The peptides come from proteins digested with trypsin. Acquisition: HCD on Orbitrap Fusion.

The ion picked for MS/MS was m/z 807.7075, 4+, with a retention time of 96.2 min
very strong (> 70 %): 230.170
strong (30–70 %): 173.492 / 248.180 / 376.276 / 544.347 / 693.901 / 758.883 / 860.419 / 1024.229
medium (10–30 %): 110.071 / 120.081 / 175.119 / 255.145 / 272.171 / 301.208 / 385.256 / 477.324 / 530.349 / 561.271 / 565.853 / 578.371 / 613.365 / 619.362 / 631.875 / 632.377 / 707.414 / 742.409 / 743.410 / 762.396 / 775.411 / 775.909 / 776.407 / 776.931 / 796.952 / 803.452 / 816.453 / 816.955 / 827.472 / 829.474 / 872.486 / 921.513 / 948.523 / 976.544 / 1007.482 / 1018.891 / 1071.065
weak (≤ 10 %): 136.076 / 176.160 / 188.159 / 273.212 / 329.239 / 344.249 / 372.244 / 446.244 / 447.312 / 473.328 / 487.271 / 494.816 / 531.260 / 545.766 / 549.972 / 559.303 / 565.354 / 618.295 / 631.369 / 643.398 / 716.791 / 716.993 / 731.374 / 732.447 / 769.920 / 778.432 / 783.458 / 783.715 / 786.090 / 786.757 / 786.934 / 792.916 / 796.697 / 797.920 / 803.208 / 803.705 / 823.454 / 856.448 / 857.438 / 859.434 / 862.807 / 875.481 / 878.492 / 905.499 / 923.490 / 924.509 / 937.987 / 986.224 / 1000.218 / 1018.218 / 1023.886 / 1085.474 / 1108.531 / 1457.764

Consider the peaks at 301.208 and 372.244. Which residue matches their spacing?
Measured gap 71.036 versus residue mass 71.037: a match to alanine (A).

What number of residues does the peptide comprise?
It contains 25 residues.

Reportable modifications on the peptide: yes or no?
Yes. Modification list: a TMT 6/10/11-plex tag on the N-terminus, a TMT 6/10/11-plex tag on K7 and a TMT 6/10/11-plex tag on K18.

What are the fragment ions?
175.119 is y1, 230.170 is tag ion, 255.145 is y2-NH3, 272.171 is y2, 273.212 is a1, 301.208 is b1, 344.249 is a2, 372.244 is b2, 385.256 is y3, 530.349 is int. TAK[+229.1629], 544.347 is b7^2, 613.365 is y5, 643.398 is b5, 693.901 is b10^2, 742.409 is y6, 803.208 is precursor-H2O^4, 803.452 is precursor-NH3^4, 803.705 is precursor-NH3^4 13C, 816.453 is b13^2, 816.955 is b13^2 13C, 827.472 is y13^2, 829.474 is b19^3, 857.438 is y7, 872.486 is b20^3, 948.523 is b22^3, 976.544 is y24^3, 986.224 is b23^3, 1071.065 is y18^2

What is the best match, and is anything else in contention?
[+229.1629]-AAGTISK[+229.1629]PSDSTGPITAK[+229.1629]DEVELPR (0.99)

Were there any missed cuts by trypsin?
The sequence shows 1: after K18.

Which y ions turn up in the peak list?
y1, y2, y3, y5, y6, y7, y13, y18 and y24.

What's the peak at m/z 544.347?
The peak at m/z 544.347 is assigned to b7^2, which represents the first 7 residues (AAGTISK), charge 2+.